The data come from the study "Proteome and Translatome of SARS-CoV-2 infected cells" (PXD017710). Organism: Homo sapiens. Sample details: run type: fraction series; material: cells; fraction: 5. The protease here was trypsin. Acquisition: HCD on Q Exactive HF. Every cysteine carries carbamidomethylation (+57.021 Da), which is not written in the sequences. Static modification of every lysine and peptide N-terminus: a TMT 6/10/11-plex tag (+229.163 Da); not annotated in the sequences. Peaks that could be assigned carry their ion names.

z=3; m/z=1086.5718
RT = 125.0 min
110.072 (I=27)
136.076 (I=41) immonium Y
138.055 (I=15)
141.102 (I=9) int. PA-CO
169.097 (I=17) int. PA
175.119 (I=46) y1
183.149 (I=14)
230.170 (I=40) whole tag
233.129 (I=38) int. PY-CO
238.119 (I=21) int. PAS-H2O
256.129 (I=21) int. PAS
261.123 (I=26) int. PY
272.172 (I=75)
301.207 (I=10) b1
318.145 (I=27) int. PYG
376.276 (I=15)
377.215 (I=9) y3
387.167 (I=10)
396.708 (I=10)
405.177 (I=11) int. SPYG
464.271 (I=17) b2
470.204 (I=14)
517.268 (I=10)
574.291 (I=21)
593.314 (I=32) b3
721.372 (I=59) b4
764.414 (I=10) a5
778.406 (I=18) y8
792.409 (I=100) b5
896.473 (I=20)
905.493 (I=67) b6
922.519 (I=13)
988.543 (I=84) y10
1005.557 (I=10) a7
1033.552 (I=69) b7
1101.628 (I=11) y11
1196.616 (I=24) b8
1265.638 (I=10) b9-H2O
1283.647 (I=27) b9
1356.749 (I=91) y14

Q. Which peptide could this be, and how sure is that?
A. AYEQALQYSPYGSTLPASLPLGSASVTTR (0.95)

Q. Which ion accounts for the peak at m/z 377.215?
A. m/z 377.215: y3, the last 3 residues (TTR), charge 1+.

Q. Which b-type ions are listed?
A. b1, b2, b3, b4, b5, b6, b7, b8 and b9.

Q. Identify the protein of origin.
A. Hepatocyte nuclear factor 3-alpha (FOXA1, P55317), residues 419 to 447.

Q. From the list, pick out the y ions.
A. y1, y3, y8, y10, y11 and y14.